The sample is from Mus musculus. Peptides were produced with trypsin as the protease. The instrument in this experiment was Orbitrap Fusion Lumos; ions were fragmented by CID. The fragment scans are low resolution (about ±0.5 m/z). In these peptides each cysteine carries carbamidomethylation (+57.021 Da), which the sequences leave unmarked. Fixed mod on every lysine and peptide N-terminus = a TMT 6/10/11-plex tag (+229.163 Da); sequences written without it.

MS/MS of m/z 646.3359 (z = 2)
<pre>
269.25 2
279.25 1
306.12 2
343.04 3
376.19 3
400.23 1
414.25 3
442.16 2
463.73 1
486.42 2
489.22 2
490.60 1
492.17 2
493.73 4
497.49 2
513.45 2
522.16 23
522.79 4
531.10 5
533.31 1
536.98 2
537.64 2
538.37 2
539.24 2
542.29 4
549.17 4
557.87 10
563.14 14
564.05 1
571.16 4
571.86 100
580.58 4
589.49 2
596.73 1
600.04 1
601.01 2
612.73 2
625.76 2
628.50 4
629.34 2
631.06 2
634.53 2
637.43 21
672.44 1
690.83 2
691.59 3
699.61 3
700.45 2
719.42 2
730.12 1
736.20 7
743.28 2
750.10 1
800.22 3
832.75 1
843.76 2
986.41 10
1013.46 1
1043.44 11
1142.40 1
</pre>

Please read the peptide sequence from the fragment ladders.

The precursor is at m/z 646.3359, its charge is 2+, and its neutral mass is 1290.657 Da.

b ladder, starting at 1.007 for a proton, read from the N-terminus:
b1 343.04: +342.03 = L/I with the terminal +229.16
b2 414.25: +71.21 = A
b3 542.29: +128.04 = Q
b5 743.28: +200.99 = possibly N + S
b6 800.22: +56.94 = G
b7 986.41: +186.19 = W
b8 1043.44: +57.03 = G
Gap between the last b ion and the whole peptide (MH+, less water): 230.21 = possibly D + D, or E + T, or M + V

These singly charged ions give only part of the sequence: LAQ(200.99 Da)GWG(230.21 Da). L = Leu or Ile.

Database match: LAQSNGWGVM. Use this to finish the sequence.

SN weighs 201.075, for the gap of 200.99.
VM weighs 230.109, for the gap of 230.21.
Whole peptide: calculated 1290.659 Da, measured 1290.657.

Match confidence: 99%
Ion assignments:
492.17 y4
549.17 y5
343.04 b1
414.25 b2
542.29 b3
743.28 b5
800.22 b6
986.41 b7
1043.44 b8
531.10 y5-18
637.43 p-18^2